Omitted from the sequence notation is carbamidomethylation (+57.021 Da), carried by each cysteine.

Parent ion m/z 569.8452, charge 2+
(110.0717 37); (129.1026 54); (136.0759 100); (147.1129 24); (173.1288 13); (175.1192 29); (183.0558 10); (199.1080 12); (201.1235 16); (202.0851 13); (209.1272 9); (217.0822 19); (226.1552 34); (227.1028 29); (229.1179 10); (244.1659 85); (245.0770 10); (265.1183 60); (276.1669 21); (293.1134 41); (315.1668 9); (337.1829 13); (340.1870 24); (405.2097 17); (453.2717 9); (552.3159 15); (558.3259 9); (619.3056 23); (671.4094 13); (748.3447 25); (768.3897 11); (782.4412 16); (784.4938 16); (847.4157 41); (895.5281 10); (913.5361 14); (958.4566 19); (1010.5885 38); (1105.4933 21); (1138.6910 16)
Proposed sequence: KPEIISNLPK
Reliability: 60%
Lower-ranked matches: KPEIISNIPK (prob. 40%)
The I/L forms fit the peaks equally well.
Fragment matches (first sequence): 244.1659 y2, 129.1026 y1-H2O, 1010.5885 y9, 226.1552 b2, 340.1870 internal PEI, 147.1129 y1, 1138.6910 precursor, 784.4938 y7, 782.4412 b7, 913.5361 y8, 671.4094 y6, 895.5281 b8, 558.3259 y5, 209.1272 b2-NH3, 453.2717 internal PEII, 315.1668 internal ISN

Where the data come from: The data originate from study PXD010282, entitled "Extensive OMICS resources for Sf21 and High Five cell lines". Organisms in this study: Spodoptera frugiperda and Trichoplusia ni. The protease here was trypsin. Note that fragments of known charge are reported as if singly charged.